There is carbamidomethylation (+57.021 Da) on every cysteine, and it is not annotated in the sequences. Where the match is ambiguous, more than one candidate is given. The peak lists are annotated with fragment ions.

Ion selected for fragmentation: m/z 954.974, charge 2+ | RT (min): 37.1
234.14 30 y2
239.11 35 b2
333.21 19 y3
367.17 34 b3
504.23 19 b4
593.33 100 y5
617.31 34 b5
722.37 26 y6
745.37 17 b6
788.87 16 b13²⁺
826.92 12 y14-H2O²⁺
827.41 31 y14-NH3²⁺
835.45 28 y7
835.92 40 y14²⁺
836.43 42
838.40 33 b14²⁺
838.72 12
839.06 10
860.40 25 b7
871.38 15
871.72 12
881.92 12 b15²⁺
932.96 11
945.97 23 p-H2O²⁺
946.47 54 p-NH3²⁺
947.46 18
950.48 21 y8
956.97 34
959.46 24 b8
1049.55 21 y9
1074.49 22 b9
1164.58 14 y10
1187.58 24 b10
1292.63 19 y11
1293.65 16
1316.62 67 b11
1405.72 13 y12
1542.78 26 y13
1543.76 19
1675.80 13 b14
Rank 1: THQHLQDVDIEPYVSK
Match probability: 99%
Alternative assignments: none
Calculated mass: 1907.9377 Da | Cleavages seen: 13 of 15 | From protein: C-Jun-amino-terminal kinase-interacting protein 3 (MAPK8IP3, Q9UPT6) | Precursor neutral mass: 1907.933 Da | Stretches of unproven order: T1-H2, P12-Y13

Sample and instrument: Source species: Homo sapiens. Dissociation method: HCD.